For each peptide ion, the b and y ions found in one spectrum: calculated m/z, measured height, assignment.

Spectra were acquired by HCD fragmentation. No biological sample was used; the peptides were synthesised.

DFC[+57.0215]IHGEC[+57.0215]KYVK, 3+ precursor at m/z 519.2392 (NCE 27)
147.113 <6> y1,
246.181 <3> y2,
263.103 <9> b2,
269.173 <1> y4(2+),
337.142 <1> b5(2+),
349.189 <4> y5(2+),
409.245 <2> y3,
413.710 <1> y6(2+),
423.133 <4> b3,
430.174 <1> b7(2+),
442.221 <5> y7(2+),
510.750 <28> y8(2+),
536.217 <1> b4,
537.340 <1> y4,
567.292 <22> y9(2+),
647.308 <100> y10(2+),
655.768 <1> b10(2+),
673.276 <1> b5,
697.370 <1> y5,
705.302 <1> b11(2+),
720.842 <5> y11(2+),
730.298 <1> b6,
826.413 <1> y6,
859.340 <1> b7,
883.434 <6> y7,
1019.371 <1> b8,
1020.493 <3> y8,
1133.577 <1> y9

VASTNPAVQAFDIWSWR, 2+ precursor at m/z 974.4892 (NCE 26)
171.113 <14> b2,
175.119 <12> y1,
258.145 <12> b3,
359.193 <4> b4,
361.198 <12> y2,
448.230 <41> y3,
473.235 <43> b5,
570.288 <12> b6,
634.310 <47> y4,
641.325 <19> b7,
738.375 <69> y12(2+),
740.394 <25> b8,
747.394 <24> y5,
795.397 <10> y13(2+),
845.920 <2> y14(2+),
862.421 <26> y6,
868.452 <10> b9,
889.436 <5> y15(2+),
924.955 <2> y16(2+),
939.489 <8> b10,
1009.489 <38> y7,
1080.526 <62> y8,
1086.558 <2> b11,
1201.585 <2> b12,
1208.585 <100> y9,
1307.653 <31> y10,
1314.669 <3> b13,
1378.690 <13> y11,
1475.743 <82> y12,
1500.748 <1> b14,
1589.786 <8> y13

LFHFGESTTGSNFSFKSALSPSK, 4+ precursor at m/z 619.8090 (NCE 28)
147.113 <7> y1,
234.145 <2> y2,
261.160 <5> b2,
331.198 <12> y3,
366.179 <4> b6(2+),
398.219 <7> b3,
400.220 <3> y11(3+),
409.243 <2> y8(2+),
409.695 <5> b7(2+),
418.230 <6> y4,
460.219 <4> b8(2+),
510.743 <2> b9(2+),
519.935 <12> y15(3+),
526.293 <7> y10(2+),
531.314 <3> y5,
545.287 <5> b4,
599.827 <6> y11(2+),
656.848 <9> y12(2+),
689.383 <10> y7,
700.364 <38> y13(2+),
728.875 <100> y14(2+),
731.351 <16> b6,
777.374 <4> b22(3+),
779.399 <65> y15(2+),
788.382 <5> y22(3+),
817.478 <5> y8,
818.383 <14> b7,
829.923 <11> y16(2+),
873.439 <8> y17(2+),
919.431 <4> b8,
964.546 <4> y9,
1051.578 <3> y10

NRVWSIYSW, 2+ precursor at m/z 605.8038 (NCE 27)
205.097 <64> y1,
271.151 <3> b2,
292.129 <83> y2,
370.220 <5> b3,
378.711 <1> b6(2+),
455.193 <11> y3,
460.243 <2> b7(2+),
503.759 <4> b8(2+),
556.299 <14> b4,
568.277 <1> y4,
643.331 <14> b5,
655.309 <1> y5,
756.415 <74> b6,
919.478 <100> b7,
1006.510 <59> b8

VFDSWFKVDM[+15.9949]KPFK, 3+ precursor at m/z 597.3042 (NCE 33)
147.113 <16> y1,
247.144 <31> b2,
294.181 <10> y2,
333.686 <3> y5(2+),
362.171 <8> b3,
391.234 <71> y3,
440.733 <2> y7(2+),
449.203 <2> b4,
504.781 <12> y8(2+),
519.329 <10> y4,
578.315 <25> y9(2+),
635.282 <3> b5,
636.292 <1> b10(2+),
666.364 <29> y5,
671.355 <17> y10(2+),
700.339 <2> b11(2+),
714.871 <52> y11(2+),
772.384 <100> y12(2+),
781.391 <27> y6,
845.919 <83> y13(2+),
880.460 <38> y7,
910.446 <8> b7,
1008.555 <29> y8,
1155.623 <18> y9,
1428.734 <1> y11

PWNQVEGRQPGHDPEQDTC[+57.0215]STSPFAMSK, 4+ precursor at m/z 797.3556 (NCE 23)
147.113 <12> y1,
234.145 <24> y2,
284.139 <30> b2,
340.675 <13> y6(2+),
365.185 <20> y3,
384.191 <7> y7(2+),
398.182 <6> b3,
436.222 <11> y4,
501.236 <7> b13(3+),
548.270 <7> b9(2+),
558.247 <20> y10(2+),
576.601 <12> b15(3+),
608.770 <6> y11(2+),
619.287 <25> b16(3+),
625.307 <11> b11(2+),
625.309 <11> b5,
657.630 <75> b17(3+),
680.344 <100> y6,
691.312 <99> b18(3+),
693.837 <8> b12(2+),
730.313 <13> y13(2+),
744.656 <32> b19(3+),
751.350 <73> b13(2+),
754.352 <7> b6,
767.376 <70> y7,
773.666 <9> b20(3+),
792.683 <6> y21(3+),
807.349 <12> b21(3+),
836.360 <6> b22(3+),
843.361 <17> y15(2+),
864.398 <36> b15(2+),
868.423 <67> y8,
887.727 <5> y24(3+),
928.427 <19> b16(2+),
930.413 <5> y25(3+),
941.412 <10> b25(3+),
955.455 <85> y9,
968.428 <26> y26(3+),
985.941 <47> b17(2+),
1030.454 <11> y27(3+),
1036.464 <36> b18(2+),
1115.486 <58> y10,
1116.480 <43> b19(2+),
1159.996 <8> b20(2+),
1216.534 <14> y11,
1254.036 <11> b22(2+),
1331.561 <9> y12

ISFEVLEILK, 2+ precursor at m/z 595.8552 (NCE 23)
147.113 <16> y1,
201.123 <84> b2,
260.197 <10> y2,
348.192 <5> b3,
373.281 <8> y3,
477.234 <21> b4,
495.797 <87> y8(2+),
502.324 <24> y4,
539.313 <10> y9(2+),
576.303 <17> b5,
615.408 <43> y5,
689.387 <9> b6,
714.476 <39> y6,
818.429 <6> b7,
843.519 <44> y7,
931.513 <6> b8,
990.587 <100> y8,
1044.598 <4> b9,
1077.619 <64> y9